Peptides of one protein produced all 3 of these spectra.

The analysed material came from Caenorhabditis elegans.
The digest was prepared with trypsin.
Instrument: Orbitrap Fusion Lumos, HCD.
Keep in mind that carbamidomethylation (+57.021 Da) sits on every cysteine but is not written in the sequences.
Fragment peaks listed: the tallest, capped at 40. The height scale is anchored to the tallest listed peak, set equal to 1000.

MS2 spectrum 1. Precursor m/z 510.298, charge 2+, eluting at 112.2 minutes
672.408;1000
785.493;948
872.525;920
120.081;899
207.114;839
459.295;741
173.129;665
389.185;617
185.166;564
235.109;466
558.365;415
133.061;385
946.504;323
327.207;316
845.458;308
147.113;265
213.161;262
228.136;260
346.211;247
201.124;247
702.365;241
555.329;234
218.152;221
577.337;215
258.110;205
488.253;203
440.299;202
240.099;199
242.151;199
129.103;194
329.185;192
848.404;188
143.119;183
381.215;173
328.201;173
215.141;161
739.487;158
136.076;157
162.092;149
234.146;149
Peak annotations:
m/z 147.11: y1 +K
m/z 218.15: y2 +A
m/z 346.21: y3 +Q
m/z 459.30: y4 +L
m/z 558.37: y5 +V
m/z 672.41: y6 +N
m/z 785.49: y7 +L
m/z 872.53: y8 +S
m/z 235.11: b2 +FS
m/z 129.10: y1-H2O
m/z 201.12: y2-NH3
m/z 328.20: y3-H2O
m/z 329.19: y3-NH3
m/z 207.11: a2
m/z 185.17: int(VL-CO)
m/z 213.16: int(VL)
m/z 228.14: int(LN)
m/z 242.15: int(LQ)
m/z 327.21: int(LNV)
m/z 120.08: F immonium
Peptide matches: {"FSLNVLQAK": "99%"}

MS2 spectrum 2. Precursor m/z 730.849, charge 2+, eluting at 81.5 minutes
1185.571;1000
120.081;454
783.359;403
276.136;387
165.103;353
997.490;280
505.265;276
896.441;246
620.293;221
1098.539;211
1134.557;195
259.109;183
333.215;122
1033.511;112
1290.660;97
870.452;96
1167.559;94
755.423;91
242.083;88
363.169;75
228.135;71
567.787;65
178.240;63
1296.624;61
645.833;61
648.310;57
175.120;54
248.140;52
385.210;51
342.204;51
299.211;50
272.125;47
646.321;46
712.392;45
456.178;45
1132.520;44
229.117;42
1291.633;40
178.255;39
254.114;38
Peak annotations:
m/z 333.22: y3 +SVK
m/z 505.27: y5 +GD
m/z 620.29: y6 +D
m/z 783.36: y7 +Y
m/z 896.44: y8 +L
m/z 997.49: y9 +T
m/z 1098.54: y10 +T
m/z 1185.57: y11 +S
m/z 276.14: b2 +FQ
m/z 363.17: b3 +S
m/z 1167.56: y11-H2O
m/z 648.31: y12-H2O^2
m/z 259.11: b2-NH3
m/z 248.14: a2
m/z 120.08: F immonium
Peptide matches: {"FQSTTLYDGDSVK": "99%"}

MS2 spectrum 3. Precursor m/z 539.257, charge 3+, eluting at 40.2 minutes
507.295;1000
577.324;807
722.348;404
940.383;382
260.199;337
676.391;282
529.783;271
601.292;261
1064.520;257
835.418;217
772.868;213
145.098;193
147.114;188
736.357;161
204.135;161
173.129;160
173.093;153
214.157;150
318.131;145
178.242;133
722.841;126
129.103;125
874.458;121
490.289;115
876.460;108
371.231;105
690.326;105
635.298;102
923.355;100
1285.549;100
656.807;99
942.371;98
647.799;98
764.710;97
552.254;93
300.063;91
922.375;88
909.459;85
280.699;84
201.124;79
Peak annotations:
m/z 147.11: y1 +K
m/z 260.20: y2 +L
m/z 490.29: y4 +TE
m/z 577.32: y5 +S
m/z 676.39: y6 +V
m/z 1064.52: y10
m/z 601.29: y11^2 +H
m/z 722.35: y13^2 +NQ
m/z 772.87: y14^2 +T
m/z 173.09: b2 +AT
m/z 552.25: b5 +NQH
m/z 940.38: b9
m/z 129.10: y1-H2O
m/z 371.23: y3-H2O
m/z 656.81: y12-NH3^2
m/z 922.38: b9-H2O
m/z 923.36: b9-NH3
m/z 145.10: a2
m/z 318.13: int(STE)
Peptide matches: {"ATNQHGSDEVSTELK": "99%"}

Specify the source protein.
Kettin homolog (ketn-1, V6CLP5).